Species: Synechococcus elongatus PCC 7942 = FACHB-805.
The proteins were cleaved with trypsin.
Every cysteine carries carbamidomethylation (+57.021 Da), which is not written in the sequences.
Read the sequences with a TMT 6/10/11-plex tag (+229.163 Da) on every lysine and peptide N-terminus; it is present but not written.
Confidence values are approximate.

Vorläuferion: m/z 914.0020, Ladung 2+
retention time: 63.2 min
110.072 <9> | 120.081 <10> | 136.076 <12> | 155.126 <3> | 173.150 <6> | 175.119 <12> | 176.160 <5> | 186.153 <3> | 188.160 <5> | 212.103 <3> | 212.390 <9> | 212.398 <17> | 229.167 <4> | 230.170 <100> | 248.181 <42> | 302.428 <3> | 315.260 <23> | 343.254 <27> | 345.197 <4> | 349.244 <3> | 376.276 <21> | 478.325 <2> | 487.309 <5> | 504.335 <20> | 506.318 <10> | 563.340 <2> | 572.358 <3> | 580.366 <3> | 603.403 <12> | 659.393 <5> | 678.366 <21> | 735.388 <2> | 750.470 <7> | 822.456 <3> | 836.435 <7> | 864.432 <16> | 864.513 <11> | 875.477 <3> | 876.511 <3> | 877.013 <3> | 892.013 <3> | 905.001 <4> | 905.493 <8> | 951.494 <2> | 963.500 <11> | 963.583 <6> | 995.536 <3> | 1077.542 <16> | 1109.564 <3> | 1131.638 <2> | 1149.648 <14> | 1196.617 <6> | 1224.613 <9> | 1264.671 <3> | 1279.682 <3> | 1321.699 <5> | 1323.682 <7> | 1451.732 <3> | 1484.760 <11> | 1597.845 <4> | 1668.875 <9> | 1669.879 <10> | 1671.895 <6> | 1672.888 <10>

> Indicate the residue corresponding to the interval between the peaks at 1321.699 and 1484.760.
With a residue mass of 163.063, tyrosine (Y) matches the gap of 163.061.

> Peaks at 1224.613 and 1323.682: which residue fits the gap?
The spacing of 99.069 matches valine (V), whose residue mass is 99.068.

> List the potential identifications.
IYGDGEVNFVQK
Posterior probability: 0.99

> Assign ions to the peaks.
120.081 → F immonium
136.076 → Y immonium
230.170 → whole tag
315.260 → a1+
343.254 → b1+
376.276 → y1+
478.325 → a2+
487.309 → y2-NH3+
504.335 → y2+
506.318 → b2+
563.340 → b3+
603.403 → y3+
678.366 → b4+
735.388 → b5+
750.470 → y4+
836.435 → a6+
864.432 → b6+
864.513 → y5+
905.001 → p-H2O++
905.493 → p-NH3++
963.500 → b7+
963.583 → y6+
1077.542 → b8+
1131.638 → y8-H2O+
1149.648 → y8+
1196.617 → a9+
1224.613 → b9+
1264.671 → y9+
1321.699 → y10+
1323.682 → b10+
1451.732 → b11+
1484.760 → y11+

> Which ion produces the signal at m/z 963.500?
Ion: b7+. m/z: 963.500. Corresponds to the first 7 residues (IYGDGEV), charge 1+.

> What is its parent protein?
Magnesium protoporphyrin IX methyltransferase (sek0031, Q8GMR1), residues 25 to 36; the same sequence is also encoded elsewhere (other genes: 1).

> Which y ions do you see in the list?
y1, y2, y3, y4, y5, y6, y8, y9, y10 and y11.